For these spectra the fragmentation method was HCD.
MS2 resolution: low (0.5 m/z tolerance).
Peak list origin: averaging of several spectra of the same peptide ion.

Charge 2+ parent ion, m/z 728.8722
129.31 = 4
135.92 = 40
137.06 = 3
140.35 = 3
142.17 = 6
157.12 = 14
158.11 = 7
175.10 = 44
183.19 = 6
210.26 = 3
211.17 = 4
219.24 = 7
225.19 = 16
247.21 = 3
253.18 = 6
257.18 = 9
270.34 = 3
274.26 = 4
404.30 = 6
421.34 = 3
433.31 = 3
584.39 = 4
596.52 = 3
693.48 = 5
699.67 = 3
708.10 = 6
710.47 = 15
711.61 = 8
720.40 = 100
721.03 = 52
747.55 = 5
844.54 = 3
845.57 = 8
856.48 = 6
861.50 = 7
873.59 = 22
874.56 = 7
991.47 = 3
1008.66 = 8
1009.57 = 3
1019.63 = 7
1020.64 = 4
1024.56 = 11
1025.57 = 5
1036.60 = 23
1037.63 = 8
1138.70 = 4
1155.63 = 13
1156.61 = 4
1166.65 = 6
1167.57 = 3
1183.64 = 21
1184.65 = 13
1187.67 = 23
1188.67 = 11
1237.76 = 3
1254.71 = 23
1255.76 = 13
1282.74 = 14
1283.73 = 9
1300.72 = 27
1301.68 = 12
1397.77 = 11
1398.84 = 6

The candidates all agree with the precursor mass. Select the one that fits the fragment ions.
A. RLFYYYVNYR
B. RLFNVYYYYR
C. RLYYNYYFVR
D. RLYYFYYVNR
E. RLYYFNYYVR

C fits best. Counting the matched b and y ions gives 5 for A, 5 for B, 17 for C, 10 for D and 12 for E.

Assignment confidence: high, 99%
Ion assignments:
a1 129.31
y1-H2O 157.12
y1 175.10
b2-NH3 253.18
y2-NH3 257.18
b2 270.34
y2 274.26
y3-NH3 404.30
y3 421.34
b3 433.31
y4 584.39
b4 596.52
b5-NH3 693.48
b5 710.47
b5 isotope 711.61
y5 747.55
y6-NH3 844.54
a6 845.57
b6-NH3 856.48
y6 861.50
b6 873.59
b6 isotope 874.56
a7 1008.66
b7-NH3 1019.63
b7-NH3 isotope 1020.64
y7 1024.56
y7 isotope 1025.57
b7 1036.60
b7 isotope 1037.63
a8 1155.63
b8-NH3 1166.65
b8-NH3 isotope 1167.57
b8 1183.64
b8 isotope 1184.65
y8 1187.67
y8 isotope 1188.67
a9 1254.71
b9 1282.74
y9 1300.72
y9 isotope 1301.68